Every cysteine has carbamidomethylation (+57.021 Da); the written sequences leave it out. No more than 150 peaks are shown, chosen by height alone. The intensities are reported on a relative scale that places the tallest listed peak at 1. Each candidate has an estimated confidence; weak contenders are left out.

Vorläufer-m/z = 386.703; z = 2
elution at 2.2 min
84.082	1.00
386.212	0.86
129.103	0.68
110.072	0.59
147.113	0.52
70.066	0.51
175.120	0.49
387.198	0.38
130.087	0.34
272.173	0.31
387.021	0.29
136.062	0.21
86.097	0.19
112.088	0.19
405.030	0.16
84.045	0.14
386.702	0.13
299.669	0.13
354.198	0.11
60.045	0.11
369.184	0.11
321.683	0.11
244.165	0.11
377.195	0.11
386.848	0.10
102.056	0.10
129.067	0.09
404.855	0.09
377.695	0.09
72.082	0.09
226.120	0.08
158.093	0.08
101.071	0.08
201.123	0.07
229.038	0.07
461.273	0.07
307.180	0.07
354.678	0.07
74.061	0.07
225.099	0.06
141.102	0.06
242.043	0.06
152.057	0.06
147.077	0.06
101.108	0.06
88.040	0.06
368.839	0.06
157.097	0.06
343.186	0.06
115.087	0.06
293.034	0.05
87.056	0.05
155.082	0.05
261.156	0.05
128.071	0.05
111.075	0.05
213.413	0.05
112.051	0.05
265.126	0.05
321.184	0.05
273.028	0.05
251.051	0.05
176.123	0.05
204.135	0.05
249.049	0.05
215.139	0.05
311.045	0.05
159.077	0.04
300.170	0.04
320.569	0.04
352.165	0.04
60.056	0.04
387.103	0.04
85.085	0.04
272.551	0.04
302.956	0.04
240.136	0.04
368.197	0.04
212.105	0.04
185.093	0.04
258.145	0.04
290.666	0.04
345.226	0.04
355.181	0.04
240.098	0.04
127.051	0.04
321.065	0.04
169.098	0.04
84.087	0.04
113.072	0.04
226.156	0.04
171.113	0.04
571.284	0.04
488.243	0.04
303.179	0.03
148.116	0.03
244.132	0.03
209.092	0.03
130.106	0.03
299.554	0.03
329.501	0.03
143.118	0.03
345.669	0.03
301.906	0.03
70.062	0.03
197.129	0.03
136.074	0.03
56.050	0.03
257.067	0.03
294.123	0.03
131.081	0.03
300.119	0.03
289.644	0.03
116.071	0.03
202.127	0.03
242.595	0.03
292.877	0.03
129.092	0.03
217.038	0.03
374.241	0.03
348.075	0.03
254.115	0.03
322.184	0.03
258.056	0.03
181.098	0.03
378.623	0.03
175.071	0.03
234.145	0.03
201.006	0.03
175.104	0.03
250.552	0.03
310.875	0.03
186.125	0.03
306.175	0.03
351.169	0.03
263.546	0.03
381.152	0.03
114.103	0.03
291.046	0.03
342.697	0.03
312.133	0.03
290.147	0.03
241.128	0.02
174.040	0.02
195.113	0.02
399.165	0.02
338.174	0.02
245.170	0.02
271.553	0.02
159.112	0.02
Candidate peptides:
  SSHSLNK (very high)
Molecular formula: C31H53N11O12
Theoretical neutral mass: 771.3875 Da
Intensity explained: 34%
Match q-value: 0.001
Taxon: Homo sapiens
Ions assigned:
| m/z | ion |
|---|---|
| 60.045 | a1 |
| 84.082 | K-NH3 immonium |
| 85.085 | K-NH3 immonium iso1 |
| 86.097 | L/I immonium |
| 87.056 | N immonium |
| 101.108 | K immonium |
| 110.072 | H immonium |
| 111.075 | H immonium iso1 |
| 129.103 | y1-H2O |
| 130.087 | y1-NH3 |
| 130.106 | y1-H2O iso1 |
| 147.077 | a2 |
| 147.113 | y1 |
| 148.116 | y1 iso1 |
| 175.071 | b2 |
| 244.132 | y2-NH3 |
| 261.156 | y2 |
| 290.666 | y5-H2O^2+ |
| 294.123 | b3-H2O |
| 299.669 | y5^2+ |
| 300.170 | y5^2+ iso1 |
| 312.133 | b3 |
| 343.186 | y6^2+ |
| 374.241 | y3 |
| 381.152 | b4-H2O |
| 386.702 | parent^2+ |
| 399.165 | b4 |
| 461.273 | y4 |

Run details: The sample comes from Homo sapiens. The sample: time: 1 h; method: label-free. The proteins had been digested by trypsin. Fragmented using HCD.